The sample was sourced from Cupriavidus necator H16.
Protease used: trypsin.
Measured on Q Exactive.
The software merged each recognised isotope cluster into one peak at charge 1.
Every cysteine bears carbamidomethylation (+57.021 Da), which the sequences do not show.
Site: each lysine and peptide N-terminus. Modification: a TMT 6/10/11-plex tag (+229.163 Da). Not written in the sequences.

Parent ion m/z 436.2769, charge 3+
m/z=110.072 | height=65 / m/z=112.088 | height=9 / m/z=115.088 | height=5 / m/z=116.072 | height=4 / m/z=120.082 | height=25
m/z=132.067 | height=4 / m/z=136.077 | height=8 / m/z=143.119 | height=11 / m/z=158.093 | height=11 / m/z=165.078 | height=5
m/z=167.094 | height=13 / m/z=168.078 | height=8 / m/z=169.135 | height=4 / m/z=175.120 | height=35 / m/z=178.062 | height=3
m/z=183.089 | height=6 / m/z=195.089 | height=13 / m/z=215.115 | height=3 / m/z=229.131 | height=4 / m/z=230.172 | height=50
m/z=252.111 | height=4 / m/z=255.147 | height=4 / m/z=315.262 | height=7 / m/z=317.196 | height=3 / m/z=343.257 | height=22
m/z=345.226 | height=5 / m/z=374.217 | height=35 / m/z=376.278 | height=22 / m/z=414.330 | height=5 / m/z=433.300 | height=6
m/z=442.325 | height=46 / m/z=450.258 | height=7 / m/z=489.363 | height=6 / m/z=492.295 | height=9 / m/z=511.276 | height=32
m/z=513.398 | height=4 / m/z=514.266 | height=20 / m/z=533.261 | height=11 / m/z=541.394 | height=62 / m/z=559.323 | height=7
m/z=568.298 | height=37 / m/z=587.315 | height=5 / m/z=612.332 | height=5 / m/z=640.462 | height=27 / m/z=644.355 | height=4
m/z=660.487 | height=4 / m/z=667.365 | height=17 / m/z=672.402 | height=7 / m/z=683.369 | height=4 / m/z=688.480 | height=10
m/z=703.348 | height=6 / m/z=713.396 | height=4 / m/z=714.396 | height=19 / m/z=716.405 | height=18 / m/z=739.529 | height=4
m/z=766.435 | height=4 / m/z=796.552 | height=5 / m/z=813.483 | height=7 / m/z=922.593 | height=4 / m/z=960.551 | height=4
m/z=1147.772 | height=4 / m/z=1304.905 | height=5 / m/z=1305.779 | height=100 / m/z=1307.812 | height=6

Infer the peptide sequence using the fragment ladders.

Converting the precursor at m/z 436.2769 (3+) to neutral mass gives 1305.809 Da.

From a start of water plus a proton (19.018), the y ions read from the C-terminal end:
y1 175.120: +156.102 = R
y3 317.196: +142.076 = perhaps A + A
y4 374.217: +57.021 = G
y5 511.276: +137.059 = H
y6 568.298: +57.022 = G
y7 667.365: +99.067 = V
y8 766.435: +99.070 = V
How far from the last y ion to MH+? 540.38 = a gap, left open

b series from the N-terminal end, starting value H+ (1.007):
b1 343.257: +342.250 = L/I with the terminal +229.16
b2 442.325: +99.068 = V
b3 541.394: +99.069 = V
b4 640.462: +99.068 = V
b5 739.529: +99.067 = V
b6 796.552: +57.023 = G

Together the steps give LVVVVGHG[142.076]R, with each open stretch written as its mass. L is written for L/I.

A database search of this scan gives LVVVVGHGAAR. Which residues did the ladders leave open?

142.076: AA, 142.074 by calculation
Whole peptide: calculated 1305.808 Da, measured 1305.809.

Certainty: 99%
Explained peaks: immonium H = 110.072 | immonium R-NH3 = 112.088 | y1-NH3 = 158.093 | internal GH-CO = 167.094 | y1 = 175.120 | internal GH = 195.089 | y2-NH3 = 229.131 | tag ion = 230.172 | internal GHG = 252.111 | a1 = 315.262 | y3 = 317.196 | b1 = 343.257 | y4 = 374.217 | a2 = 414.330 | b2 = 442.325 | y5 = 511.276 | a3 = 513.398 | b3 = 541.394 | y6 = 568.298 | b4 = 640.462 | y7 = 667.365 | b5 = 739.529 | y8 = 766.435 | b6 = 796.552